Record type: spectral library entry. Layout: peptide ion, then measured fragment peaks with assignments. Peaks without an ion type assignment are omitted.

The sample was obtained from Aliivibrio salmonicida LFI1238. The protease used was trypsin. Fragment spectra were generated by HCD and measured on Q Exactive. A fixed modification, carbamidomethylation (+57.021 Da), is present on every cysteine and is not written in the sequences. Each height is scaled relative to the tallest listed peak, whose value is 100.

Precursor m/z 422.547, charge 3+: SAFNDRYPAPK
101.108 5 imm(K)
120.081 52 imm(F)
129.102 37 y1-H2O
130.086 15 y1-NH3
131.081 100 a2
136.076 12 imm(Y)
141.102 1 int PA-CO
147.113 27 y1
159.076 24 b2
169.097 3 int PA
226.155 16 y2-H2O
227.139 1 y2-NH3
244.165 48 y2
315.202 3 y3
395.227 5 y4-NH3
412.255 4 y4
480.748 8 y8^2+
533.246 4 int FNDR
554.283 25 y9^2+
589.802 4 y10^2+
Conf.: 99%

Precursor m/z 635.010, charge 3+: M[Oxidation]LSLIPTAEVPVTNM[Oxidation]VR
175.119 37 y1
197.129 24 b2-CH4SO
233.132 18 a2
261.127 25 b2
270.144 7 int PTA
274.187 10 y2
300.156 7 int AEV
330.149 10 b3-H2O
348.159 11 b3
399.187 26 int PTAE
416.721 31 y7^2+
443.233 26 b4-H2O
461.243 24 b4
546.333 11 a5
572.315 20 y5-CH4SO
574.327 31 b5
671.384 13 b6
735.378 9 y6
768.436 100 y7-CH4SO
832.434 85 y7
972.507 8 b9
Conf.: 99%